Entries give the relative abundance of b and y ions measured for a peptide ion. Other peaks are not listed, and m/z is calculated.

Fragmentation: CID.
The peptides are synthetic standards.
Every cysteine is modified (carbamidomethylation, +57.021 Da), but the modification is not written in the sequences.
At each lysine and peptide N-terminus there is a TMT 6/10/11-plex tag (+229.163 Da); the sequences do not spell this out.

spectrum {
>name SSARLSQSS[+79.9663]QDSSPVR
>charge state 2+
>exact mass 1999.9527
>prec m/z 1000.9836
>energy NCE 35
Mass,INTENSITY,Ion
371.240,80,y3+
404.234,20,b2+
458.272,70,y4+
475.271,10,b3+
545.304,999,y5+
631.372,90,b4+
660.331,60,y6+
685.801,30,y12++
728.835,20,b11++
744.457,90,b5+
763.852,10,y13++
772.351,30,b12++
788.390,170,y7+
799.370,20,y14++
815.867,20,b13++
831.489,60,b6+
842.886,30,y15++
864.394,60,b14++
913.928,60,b15++
955.388,80,y8+
959.547,220,b7+
1042.420,20,y9+
1046.579,50,b8+
1213.578,10,b9+
1257.511,70,y11+
1341.636,60,b10+
1370.595,40,y12+
1456.663,380,b11+
1526.696,20,y13+
1597.733,10,y14+
1684.765,10,y15+
1826.848,40,b15+
}

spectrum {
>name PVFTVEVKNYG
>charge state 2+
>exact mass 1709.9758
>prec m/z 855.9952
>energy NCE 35
Mass,INTENSITY,Ion
327.223,20,b1+
353.146,20,y3+
426.291,90,b2+
469.761,20,y6++
569.819,30,y8++
573.360,170,b3+
643.353,30,y9++
674.407,370,b4+
679.926,579,b8++
692.887,50,y10++
710.403,859,y4+
736.948,789,b9++
773.476,380,b5+
809.472,999,y5+
818.479,979,b10++
902.518,559,b6+
938.514,899,y6+
1001.587,320,b7+
1037.583,579,y7+
1138.631,649,y8+
1285.699,190,y9+
1358.845,10,b8+
}

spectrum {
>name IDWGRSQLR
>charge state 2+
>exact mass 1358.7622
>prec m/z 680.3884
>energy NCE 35
Mass,INTENSITY,Ion
288.203,10,y2+
343.254,60,b1+
416.262,10,y3+
429.245,10,b5++
451.751,569,y7++
458.281,999,b2+
472.761,10,b6++
503.294,70,y4+
509.265,40,y8++
536.790,20,b7++
593.333,150,b8++
644.361,20,b3+
659.395,190,y5+
701.382,10,b4+
716.416,10,y6+
857.483,40,b5+
902.495,629,y7+
1017.522,30,y8+
1072.574,10,b7+
1185.658,100,b8+
}

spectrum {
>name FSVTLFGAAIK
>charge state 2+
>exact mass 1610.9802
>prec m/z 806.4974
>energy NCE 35
Mass,INTENSITY,Ion
376.276,829,y1+
377.239,320,b1+
464.271,390,b2+
489.360,390,y2+
560.397,440,y3+
563.339,430,b3+
631.434,260,y4+
664.387,559,b4+
688.456,999,y5+
777.471,789,b5+
835.524,929,y6+
924.539,669,b6+
948.608,370,y7+
981.561,260,b7+
1049.656,709,y8+
1052.598,370,b8+
1123.635,470,b9+
1148.724,180,y9+
1235.756,519,y10+
1236.719,619,b10+
}

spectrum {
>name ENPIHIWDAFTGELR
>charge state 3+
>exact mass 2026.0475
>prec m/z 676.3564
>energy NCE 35
Mass,INTENSITY,Ion
288.203,100,y2+
359.213,30,b1+
397.214,10,y7++
410.729,999,b5++
417.246,20,y3+
467.271,500,b6++
473.256,200,b2+
474.267,140,y4+
560.311,110,b7++
570.308,110,b3+
575.315,120,y5+
604.309,30,y10++
617.825,420,b8++
653.343,290,b9++
683.393,450,b4+
722.383,170,y6+
726.877,100,b10++
777.401,90,b11++
793.420,260,y7+
805.912,20,b12++
820.451,140,b5+
870.433,240,b13++
908.447,330,y8+
926.975,20,b14++
933.536,50,b6+
1094.526,609,y9+
1207.611,180,y10+
1344.670,40,y11+
}

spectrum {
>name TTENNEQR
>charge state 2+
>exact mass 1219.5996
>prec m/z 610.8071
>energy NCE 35
Mass,INTENSITY,Ion
175.119,10,y1+
303.178,200,y2+
331.218,30,b1+
432.220,40,y3+
546.263,999,y4+
561.308,120,b3+
660.306,100,y5+
675.351,40,b4+
789.349,100,y6+
890.396,110,y7+
918.437,310,b6+
1046.495,80,b7+
}